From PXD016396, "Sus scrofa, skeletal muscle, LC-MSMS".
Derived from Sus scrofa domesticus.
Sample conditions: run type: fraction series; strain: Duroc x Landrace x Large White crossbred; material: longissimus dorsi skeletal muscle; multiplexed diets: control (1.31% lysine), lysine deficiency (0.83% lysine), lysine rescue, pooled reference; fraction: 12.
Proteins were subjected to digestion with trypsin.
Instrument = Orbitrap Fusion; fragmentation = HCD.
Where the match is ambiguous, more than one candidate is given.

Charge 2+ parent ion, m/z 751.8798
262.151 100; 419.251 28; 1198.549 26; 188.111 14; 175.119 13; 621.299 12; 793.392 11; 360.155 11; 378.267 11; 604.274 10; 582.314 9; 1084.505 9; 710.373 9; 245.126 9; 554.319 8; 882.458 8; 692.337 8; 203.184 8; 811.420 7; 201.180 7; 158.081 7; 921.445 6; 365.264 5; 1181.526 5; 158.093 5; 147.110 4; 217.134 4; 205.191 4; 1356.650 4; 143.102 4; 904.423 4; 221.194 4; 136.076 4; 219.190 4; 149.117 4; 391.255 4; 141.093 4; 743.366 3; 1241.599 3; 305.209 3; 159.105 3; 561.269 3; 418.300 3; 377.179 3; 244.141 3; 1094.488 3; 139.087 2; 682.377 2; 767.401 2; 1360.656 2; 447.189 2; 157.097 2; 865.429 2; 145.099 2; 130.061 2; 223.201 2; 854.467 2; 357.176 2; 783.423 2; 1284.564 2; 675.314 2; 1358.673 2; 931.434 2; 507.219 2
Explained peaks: 175.119 = y1, 262.151 = y2, 377.179 = y3, 621.299 = y5, 692.337 = y6, 793.392 = y7, 921.445 = y8, 1084.505 = y9, 419.251 = b1, 582.314 = b2, 710.373 = b3, 811.420 = b4, 882.458 = b5, 1241.599 = b8, 158.093 = y1-NH3, 244.141 = y2-H2O, 245.126 = y2-NH3, 360.155 = y3-NH3, 507.219 = y4-NH3, 604.274 = y5-NH3, 675.314 = y6-NH3, 904.423 = y8-NH3, 865.429 = b5-NH3, 391.255 = a1, 554.319 = a2, 682.377 = a3, 854.467 = a5, 743.366 = p-NH3++, 447.189 = internal-PFDS, 136.076 = imm(Y)
ID: (+304.21)-NYQTAPFDSR
How sure: almost certain
Calculated monoisotopic mass: 1501.7468 Da
Intensity explained: 65%
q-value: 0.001
Measured neutral mass: 1501.745 Da